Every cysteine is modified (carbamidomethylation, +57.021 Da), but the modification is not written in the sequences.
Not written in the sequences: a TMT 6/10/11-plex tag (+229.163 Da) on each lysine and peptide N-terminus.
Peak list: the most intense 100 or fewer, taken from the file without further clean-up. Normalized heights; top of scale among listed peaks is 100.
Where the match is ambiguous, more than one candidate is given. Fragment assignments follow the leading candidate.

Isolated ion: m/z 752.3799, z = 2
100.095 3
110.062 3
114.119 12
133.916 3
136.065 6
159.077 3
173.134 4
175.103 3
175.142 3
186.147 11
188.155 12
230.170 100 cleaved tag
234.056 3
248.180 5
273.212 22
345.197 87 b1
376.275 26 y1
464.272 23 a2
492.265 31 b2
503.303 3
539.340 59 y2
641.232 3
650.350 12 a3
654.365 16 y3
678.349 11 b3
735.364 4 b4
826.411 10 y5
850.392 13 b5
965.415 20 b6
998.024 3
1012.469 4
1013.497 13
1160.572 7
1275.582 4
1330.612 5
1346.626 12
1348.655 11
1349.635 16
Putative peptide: DFWGDDYK
Match confidence: 99%
Molecular formula: C65[13C]8H100N12[15N]2O20
Intensity explained: 71%
Cleavages seen: 7 of 7
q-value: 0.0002
Observed mass: 1502.745 Da
Order taken from the database: none

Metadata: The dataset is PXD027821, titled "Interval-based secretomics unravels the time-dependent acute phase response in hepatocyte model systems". Sampled organism(s): Homo sapiens. The sample: material: secretome (cell culture supernatant). Cleavage enzyme: trypsin. Mass spectrometer used: Q Exactive.